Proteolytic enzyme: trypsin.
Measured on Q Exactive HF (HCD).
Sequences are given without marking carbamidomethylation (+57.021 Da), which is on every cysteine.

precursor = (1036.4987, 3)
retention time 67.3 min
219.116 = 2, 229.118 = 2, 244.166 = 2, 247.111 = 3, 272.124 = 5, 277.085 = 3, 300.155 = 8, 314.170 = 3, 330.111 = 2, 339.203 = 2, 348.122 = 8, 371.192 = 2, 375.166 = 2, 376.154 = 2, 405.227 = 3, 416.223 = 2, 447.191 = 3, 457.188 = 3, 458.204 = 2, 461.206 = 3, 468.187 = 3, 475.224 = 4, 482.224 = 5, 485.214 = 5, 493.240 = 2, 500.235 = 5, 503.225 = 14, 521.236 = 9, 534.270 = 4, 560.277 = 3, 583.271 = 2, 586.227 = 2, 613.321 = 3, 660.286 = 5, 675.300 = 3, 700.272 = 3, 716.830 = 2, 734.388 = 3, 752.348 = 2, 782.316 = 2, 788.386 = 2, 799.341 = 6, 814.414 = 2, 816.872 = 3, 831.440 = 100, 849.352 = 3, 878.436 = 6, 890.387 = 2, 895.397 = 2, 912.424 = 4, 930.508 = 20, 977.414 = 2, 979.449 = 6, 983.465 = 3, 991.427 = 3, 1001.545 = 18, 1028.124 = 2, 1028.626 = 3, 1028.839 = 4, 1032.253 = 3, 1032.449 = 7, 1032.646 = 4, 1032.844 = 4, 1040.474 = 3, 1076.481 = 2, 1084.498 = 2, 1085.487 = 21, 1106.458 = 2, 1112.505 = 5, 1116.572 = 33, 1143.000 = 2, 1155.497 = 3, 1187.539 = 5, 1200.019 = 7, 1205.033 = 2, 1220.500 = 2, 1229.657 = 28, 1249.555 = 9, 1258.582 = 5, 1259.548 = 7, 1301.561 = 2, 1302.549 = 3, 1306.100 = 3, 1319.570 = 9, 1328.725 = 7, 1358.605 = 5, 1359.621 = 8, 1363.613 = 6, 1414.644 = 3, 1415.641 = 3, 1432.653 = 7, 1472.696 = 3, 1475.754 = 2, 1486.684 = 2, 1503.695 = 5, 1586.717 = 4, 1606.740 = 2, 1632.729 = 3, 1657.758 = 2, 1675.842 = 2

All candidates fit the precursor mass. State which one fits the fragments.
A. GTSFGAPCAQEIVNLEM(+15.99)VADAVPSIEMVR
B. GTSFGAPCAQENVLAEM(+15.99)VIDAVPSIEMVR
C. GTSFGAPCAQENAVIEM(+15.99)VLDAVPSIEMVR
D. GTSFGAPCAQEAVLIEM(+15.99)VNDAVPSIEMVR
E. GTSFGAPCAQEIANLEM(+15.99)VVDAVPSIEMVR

Candidate B, GTSFGAPCAQENVLAEM(+15.99)VIDAVPSIEMVR.

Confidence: secure, 99%
Explained peaks: 219.116 (internal M(+15.99)V-CO) | 229.118 (internal ID) | 247.111 (internal M(+15.99)V) | 277.085 (internal EM(+15.99)) | 300.155 (internal IDA) | 314.170 (internal LAE) | 330.111 (internal AEM(+15.99)-H2O) | 348.122 (internal AEM(+15.99)) | 375.166 (b4-H2O) | 376.154 (internal EM(+15.99)V) | 405.227 (y3) | 416.223 (y7++) | 447.191 (internal AEM(+15.99)V) | 457.188 (internal PCAQ) | 461.206 (internal LAEM(+15.99)) | 475.224 (internal M(+15.99)VID) | 493.240 (a6) | 503.225 (b6-H2O) | 521.236 (b6) | 534.270 (y4) | 586.227 (internal PCAQE) | 700.272 (internal PCAQEN) | 734.388 (y6) | 814.414 (y7-NH3) | 831.440 (y7) | 849.352 (b9) | 930.508 (y8) | 977.414 (b10) | 1001.545 (y9) | 1106.458 (b11) | 1116.572 (y10) | 1220.500 (b12) | 1229.657 (y11) | 1301.561 (b13-H2O) | 1302.549 (b13-NH3) | 1319.570 (b13) | 1328.725 (y12) | 1414.644 (b14-H2O) | 1415.641 (b14-H2O isotope) | 1432.653 (b14) | 1475.754 (y13) | 1503.695 (b15) | 1632.729 (b16) | 1675.842 (y15)